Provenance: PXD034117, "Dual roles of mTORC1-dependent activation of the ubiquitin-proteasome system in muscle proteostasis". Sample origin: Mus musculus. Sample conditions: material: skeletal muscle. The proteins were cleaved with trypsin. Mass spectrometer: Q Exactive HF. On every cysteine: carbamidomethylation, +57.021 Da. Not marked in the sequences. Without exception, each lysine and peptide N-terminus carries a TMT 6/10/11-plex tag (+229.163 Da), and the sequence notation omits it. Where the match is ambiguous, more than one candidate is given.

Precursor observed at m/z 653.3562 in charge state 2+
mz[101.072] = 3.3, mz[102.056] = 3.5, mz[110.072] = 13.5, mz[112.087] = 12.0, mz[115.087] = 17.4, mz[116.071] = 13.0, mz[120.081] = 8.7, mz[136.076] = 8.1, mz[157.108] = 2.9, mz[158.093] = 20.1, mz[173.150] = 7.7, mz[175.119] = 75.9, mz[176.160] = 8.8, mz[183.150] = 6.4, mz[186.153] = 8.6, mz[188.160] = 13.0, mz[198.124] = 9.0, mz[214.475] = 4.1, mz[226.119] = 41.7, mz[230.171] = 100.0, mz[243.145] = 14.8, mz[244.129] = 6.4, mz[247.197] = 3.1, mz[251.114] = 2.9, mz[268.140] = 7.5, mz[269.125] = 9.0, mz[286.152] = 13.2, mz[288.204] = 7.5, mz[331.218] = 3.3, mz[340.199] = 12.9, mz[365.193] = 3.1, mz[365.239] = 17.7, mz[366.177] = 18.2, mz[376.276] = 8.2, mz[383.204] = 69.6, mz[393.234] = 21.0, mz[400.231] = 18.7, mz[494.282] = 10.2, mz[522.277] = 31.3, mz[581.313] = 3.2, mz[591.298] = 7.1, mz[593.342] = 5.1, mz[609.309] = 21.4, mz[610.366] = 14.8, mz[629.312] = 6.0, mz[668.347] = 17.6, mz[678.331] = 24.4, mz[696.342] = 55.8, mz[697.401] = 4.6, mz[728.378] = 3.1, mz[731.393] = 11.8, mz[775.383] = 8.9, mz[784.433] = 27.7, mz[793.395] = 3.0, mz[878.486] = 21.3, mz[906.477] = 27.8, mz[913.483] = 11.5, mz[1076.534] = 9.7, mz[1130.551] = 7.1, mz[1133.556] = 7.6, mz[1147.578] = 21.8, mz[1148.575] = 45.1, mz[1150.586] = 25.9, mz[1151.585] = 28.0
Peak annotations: 101.072 imm(Q), 102.056 imm(E), 112.087 imm(R-NH3), 136.076 imm(Y), 157.108 y1-H2O+, 158.093 y1-NH3+, 175.119 y1+, 198.124 internal-PQ-CO, 226.119 internal-PQ, 230.171 tag ion, 286.152 y2-NH3+, 340.199 y6-H2O++, 365.239 a1+, 383.204 y3-NH3+, 393.234 b1+, 400.231 y3+, 494.282 a2+, 522.277 b2+, 581.313 a3+, 591.298 b3-H2O+, 593.342 y5-NH3+, 609.309 b3+, 610.366 y5+, 668.347 a4+, 678.331 b4-H2O+, 696.342 b4+, 697.401 y6+, 775.383 b5-H2O+, 784.433 y7+, 793.395 b5+, 878.486 a6+, 906.477 b6+, 913.483 y8+
Peptide candidates:
1. YESSPLPQR (very strong)
Chemical formula: C55[13C]4H93N14[15N]O18
Intensity explained: 67%
Bond coverage: 7 of 8
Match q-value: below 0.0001
Taxon: Mus musculus
Residues the ladder does not order: P7-Q8